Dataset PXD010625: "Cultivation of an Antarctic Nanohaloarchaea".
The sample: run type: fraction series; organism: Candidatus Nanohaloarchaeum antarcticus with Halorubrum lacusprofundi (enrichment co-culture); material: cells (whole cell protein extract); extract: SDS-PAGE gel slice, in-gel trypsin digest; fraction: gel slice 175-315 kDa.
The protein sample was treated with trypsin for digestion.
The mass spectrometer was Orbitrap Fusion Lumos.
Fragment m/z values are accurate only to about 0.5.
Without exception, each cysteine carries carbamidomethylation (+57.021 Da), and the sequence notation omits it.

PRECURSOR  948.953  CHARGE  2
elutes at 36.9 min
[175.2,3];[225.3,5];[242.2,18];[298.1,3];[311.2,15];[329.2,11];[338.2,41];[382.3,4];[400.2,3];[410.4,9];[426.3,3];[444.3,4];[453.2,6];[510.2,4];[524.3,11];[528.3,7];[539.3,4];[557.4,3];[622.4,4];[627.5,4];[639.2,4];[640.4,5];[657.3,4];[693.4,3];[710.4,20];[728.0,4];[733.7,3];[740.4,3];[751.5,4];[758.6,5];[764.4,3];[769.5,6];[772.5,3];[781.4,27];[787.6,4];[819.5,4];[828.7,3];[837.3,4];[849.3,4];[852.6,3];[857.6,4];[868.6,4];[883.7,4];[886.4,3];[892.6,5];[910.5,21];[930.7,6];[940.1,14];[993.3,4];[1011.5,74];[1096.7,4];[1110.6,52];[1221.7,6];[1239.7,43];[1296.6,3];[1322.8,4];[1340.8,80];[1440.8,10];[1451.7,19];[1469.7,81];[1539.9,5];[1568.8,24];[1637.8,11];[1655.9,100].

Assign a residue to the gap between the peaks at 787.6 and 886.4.
The gap comes to 98.8. The residue that fits is valine (V), residue mass 99.1.

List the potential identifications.
LQSVETEVTEAWADYR
How sure: very high, 99%

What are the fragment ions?
175.2 [y1]; 225.3 [b2-NH3]; 242.2 [b2]; 311.2 [b3-H2O]; 329.2 [b3]; 338.2 [y2]; 400.2 [a4]; 410.4 [b4-H2O]; 453.2 [y3]; 524.3 [y4]; 539.3 [b5-H2O]; 557.4 [b5]; 640.4 [b6-H2O]; 693.4 [y5-NH3]; 710.4 [y5]; 764.4 [y6-NH3]; 769.5 [b7-H2O]; 781.4 [y6]; 787.6 [b7]; 868.6 [b8-H2O]; 886.4 [b8]; 910.5 [y7]; 940.1 [parent-H2O++]; 1011.5 [y8]; 1110.6 [y9]; 1221.7 [y10-H2O]; 1239.7 [y10]; 1322.8 [y11-H2O]; 1340.8 [y11]; 1451.7 [y12-H2O]; 1469.7 [y12]; 1568.8 [y13]; 1637.8 [y14-H2O]; 1655.9 [y14]

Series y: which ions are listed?
y1, y2, y3, y4, y5, y6, y7, y8, y9, y10, y11, y12, y13 and y14.